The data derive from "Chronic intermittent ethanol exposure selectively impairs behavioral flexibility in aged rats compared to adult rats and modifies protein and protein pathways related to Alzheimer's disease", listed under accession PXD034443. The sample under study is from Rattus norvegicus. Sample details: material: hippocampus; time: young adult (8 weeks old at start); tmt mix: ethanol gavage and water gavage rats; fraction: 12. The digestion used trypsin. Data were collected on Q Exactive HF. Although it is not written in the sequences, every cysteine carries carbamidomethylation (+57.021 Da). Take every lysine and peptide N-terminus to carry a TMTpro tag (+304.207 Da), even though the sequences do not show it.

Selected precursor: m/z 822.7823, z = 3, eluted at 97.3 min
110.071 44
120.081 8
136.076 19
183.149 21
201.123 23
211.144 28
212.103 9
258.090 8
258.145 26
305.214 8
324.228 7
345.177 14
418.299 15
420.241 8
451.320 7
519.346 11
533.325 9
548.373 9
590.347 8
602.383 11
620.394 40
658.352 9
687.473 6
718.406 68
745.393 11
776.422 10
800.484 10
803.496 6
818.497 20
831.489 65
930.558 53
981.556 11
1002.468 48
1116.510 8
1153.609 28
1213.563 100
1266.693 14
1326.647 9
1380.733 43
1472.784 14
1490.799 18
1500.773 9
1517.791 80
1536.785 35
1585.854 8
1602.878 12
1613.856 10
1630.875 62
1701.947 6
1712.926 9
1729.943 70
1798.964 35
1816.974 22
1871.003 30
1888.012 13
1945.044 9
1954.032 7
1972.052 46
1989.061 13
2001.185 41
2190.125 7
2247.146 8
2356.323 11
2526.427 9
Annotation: 305.214 (tag ion), 324.228 (int. PLL), 420.241 (b1), 533.325 (b2), 590.347 (b3), 658.352 (y6), 718.406 (b4), 803.496 (a5), 831.489 (b5), 930.558 (b6), 1002.468 (y9), 1116.510 (y10), 1213.563 (y11), 1326.647 (y12), 1536.785 (y14)
Proposed sequence: DIGQLVPLLPNPCSPISEGR - 0.99
Mods: only the fixed ones
Monoisotopic mass: 2465.3273 Da
Error: -0.9 ppm
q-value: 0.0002
Order taken from the database: P7-L8, P12-S14, P15-R20